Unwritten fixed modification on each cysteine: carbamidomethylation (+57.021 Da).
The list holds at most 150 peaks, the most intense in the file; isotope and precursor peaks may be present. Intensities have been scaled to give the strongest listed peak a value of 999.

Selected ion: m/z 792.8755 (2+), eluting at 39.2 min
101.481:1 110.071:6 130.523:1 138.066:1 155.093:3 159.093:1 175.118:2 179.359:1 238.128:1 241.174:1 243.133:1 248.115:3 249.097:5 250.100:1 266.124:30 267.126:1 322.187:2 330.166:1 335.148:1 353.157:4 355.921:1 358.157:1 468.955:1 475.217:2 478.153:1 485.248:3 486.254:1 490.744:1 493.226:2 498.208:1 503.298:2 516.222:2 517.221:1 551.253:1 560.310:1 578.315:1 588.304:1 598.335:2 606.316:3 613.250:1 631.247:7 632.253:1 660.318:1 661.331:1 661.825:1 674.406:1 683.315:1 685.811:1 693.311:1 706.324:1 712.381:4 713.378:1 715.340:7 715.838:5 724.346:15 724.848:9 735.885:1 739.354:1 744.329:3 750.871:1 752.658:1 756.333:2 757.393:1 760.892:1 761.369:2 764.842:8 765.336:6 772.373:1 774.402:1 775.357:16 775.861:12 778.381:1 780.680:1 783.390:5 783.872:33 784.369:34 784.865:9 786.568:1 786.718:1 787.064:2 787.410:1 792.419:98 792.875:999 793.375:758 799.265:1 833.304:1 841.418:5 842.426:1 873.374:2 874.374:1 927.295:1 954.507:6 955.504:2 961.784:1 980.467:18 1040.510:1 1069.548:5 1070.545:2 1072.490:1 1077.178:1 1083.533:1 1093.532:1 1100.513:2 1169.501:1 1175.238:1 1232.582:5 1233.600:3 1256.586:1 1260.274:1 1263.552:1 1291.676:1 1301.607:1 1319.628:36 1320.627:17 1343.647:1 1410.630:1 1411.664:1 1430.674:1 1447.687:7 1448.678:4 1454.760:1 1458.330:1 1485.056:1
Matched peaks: 792.875 [prec²⁺], 793.375 [prec²⁺ M+1], 1319.628 [y10], 784.369 [prec-H2O²⁺ M+1], 783.872 [prec-H2O²⁺], 266.124 [b2], 1320.627 [y10 M+1], 724.346 [y11²⁺], 724.848 [y11²⁺ M+1], 784.865 [prec-H2O²⁺ M+2], 1447.687 [y11], 715.340 [y11-H2O²⁺], 631.247 [b5], 954.507 [y7], 110.071 [immonium H], 249.097 [b2-NH3], 715.838 [y11-H2O²⁺ M+1], 841.418 [y6], 1232.582 [y9], 1448.678 [y11 M+1], 712.381 [y5], 353.157 [b3], 485.248 [y3], 744.329 [b6], 248.115 [b2-H2O], 516.222 [b4], 955.504 [y7 M+1], 598.335 [y4], 873.374 [b7], 1100.513 [b9], 322.187 [y2], 175.118 [y1], 243.133 [int IE], 267.126 [b2 M+1], 842.426 [y6 M+1], 1410.630 [b11], 874.374 [b7 M+1], 1430.674 [y11-NH3], 1263.552 [b10], 632.253 [b5 M+1], 660.318 [y10²⁺], 498.208 [b4-H2O], 238.128 [a2], 1301.607 [y10-H2O], 517.221 [b4 M+1], 486.254 [y3 M+1], 713.378 [y5 M+1], 250.100 [b2-NH3 M+1], 335.148 [b3-H2O]
Leading candidate: HQSYDIENLYFR
Est. probability: 99%
Could also be: none found
Modified residues: none | Calculated mass: 1583.7369 Da | Backbone bonds with an ion: 11 of 11 | Residues the ladder does not order: none

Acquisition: Dissociation method: HCD. Sample: chemically synthesised peptides.